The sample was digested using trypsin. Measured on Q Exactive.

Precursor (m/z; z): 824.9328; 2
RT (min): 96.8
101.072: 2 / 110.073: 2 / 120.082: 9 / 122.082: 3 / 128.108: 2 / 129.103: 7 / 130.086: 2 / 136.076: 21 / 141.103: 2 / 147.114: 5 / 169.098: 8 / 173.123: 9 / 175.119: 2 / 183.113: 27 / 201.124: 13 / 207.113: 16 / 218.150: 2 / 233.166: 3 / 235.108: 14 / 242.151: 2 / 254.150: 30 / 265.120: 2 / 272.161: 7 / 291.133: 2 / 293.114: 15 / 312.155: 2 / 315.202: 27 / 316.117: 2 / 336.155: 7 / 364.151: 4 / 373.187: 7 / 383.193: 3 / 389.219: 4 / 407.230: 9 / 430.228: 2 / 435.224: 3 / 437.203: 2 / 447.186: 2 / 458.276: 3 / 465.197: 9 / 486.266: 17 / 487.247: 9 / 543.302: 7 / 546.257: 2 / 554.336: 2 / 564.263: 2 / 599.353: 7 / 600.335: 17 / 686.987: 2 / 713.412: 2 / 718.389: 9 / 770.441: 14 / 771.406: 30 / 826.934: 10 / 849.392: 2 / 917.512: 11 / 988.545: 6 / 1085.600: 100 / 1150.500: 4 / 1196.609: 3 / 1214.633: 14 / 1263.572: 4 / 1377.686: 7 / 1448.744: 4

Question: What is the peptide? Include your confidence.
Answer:
#1 VTAYEPAFGIIGDPAK 99%

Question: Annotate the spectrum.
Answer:
120.082 F immonium
129.103 y1-H2O
130.086 y1-NH3
136.076 Y immonium
141.103 PA-CO internal
147.114 y1
169.098 PA internal
183.113 b2-H2O
201.124 b2
207.113 AY-CO internal
218.150 y2
235.108 AY internal
254.150 b3-H2O
265.120 YE-CO internal
272.161 b3
293.114 YE internal
315.202 y3
336.155 TAY internal
364.151 AYE internal
373.187 PAFG internal
383.193 IGDP internal
389.219 AFGI internal
407.230 a4
430.228 y4
435.224 b4
465.197 TAYE internal
486.266 y10-NH3^2
487.247 y5
543.302 y11^2
546.257 b5-H2O
564.263 b5
599.353 PAFGII internal
600.335 y6
713.412 y7
770.441 y8
917.512 y9
988.545 y10
1085.600 y11
1214.633 y12
1377.686 y13
1448.744 y14

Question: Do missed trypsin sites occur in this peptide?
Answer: Count: 0.

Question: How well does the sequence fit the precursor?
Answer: The m/z calculates to 824.9327, so the error is +0.1 ppm.

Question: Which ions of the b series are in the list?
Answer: b2, b3, b4 and b5.